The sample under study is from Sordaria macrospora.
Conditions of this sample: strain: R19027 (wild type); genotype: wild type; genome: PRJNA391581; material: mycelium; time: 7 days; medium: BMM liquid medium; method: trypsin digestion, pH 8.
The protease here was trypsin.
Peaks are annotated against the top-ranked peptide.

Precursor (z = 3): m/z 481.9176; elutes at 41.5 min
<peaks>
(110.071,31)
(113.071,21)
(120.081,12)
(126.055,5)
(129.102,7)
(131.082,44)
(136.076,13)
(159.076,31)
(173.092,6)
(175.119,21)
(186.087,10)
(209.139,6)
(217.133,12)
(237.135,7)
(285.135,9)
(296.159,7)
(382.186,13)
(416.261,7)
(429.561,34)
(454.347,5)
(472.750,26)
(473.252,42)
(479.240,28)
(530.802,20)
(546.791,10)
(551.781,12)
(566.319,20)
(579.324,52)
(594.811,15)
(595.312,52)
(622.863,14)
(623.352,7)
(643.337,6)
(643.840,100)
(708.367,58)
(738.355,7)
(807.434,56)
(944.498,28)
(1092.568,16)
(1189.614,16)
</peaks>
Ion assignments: 175.119 is y1 +R, 416.261 is y3 +QI, 579.324 is y4 +Y, 708.367 is y5 +E, 807.434 is y6 +V, 944.498 is y7 +H, 472.750 is y7^2, 594.811 is y9^2 +PF, 643.337 is y10^2 +P, 159.076 is b2 +GT, 131.082 is a2, 209.139 is int HV-CO, 237.135 is int HV, 285.135 is int FH, 296.159 is int TPP, 382.186 is int PFH, 479.240 is int PPFH, 110.071 is H immonium, 120.081 is F immonium, 136.076 is Y immonium
Potential peptides:
1) GTPPFHVEYQIR (secure)
PTMs: none
Chemical formula: C67H98N18O18
Explained intensity: 53%
Cleavages seen: 8 of 11
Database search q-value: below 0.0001
Protein's organism: Sordaria macrospora
Observed mass: 1442.731 Da